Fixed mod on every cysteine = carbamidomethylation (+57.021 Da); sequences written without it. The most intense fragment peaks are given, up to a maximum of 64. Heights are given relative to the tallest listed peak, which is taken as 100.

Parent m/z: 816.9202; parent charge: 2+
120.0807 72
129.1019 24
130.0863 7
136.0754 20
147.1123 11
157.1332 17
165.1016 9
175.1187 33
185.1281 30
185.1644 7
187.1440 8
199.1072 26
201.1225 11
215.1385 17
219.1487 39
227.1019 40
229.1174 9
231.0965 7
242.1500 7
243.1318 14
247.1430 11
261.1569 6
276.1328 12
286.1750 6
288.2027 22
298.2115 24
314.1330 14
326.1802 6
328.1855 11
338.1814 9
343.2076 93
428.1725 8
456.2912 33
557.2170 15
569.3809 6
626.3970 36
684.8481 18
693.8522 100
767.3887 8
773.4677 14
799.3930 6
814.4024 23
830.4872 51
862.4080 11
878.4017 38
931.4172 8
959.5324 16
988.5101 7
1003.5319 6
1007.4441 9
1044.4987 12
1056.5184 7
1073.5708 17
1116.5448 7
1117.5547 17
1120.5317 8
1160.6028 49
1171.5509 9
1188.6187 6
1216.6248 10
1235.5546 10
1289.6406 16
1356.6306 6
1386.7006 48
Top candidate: VFPESNEGFGIIPAR
Estimated confidence: firm
Competing matches: none close
Precursor error: -3.0 ppm; Bonds covered: 13 of 14; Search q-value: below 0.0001
Peak assignments: 120.0807 = F immonium, 175.1187 = y1, 199.1072 = internal PE-28, 219.1487 = a2, 227.1019 = internal PE, 247.1430 = b2, 314.1330 = internal PES, 343.2076 = y3, 456.2912 = y4, 557.2170 = internal PESNE, 569.3809 = y5, 626.3970 = y6, 684.8481 = y13-18^2, 693.8522 = y13^2, 767.3887 = y14^2, 773.4677 = y7, 830.4872 = y8, 959.5324 = y9, 1007.4441 = b9, 1073.5708 = y10, 1160.6028 = y11, 1289.6406 = y12, 1386.7006 = y13

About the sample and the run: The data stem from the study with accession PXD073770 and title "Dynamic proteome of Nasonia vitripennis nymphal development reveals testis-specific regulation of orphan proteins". Sample organism: Nasonia vitripennis. Protein cleavage by trypsin. Analysis was carried out on Q Exactive HF.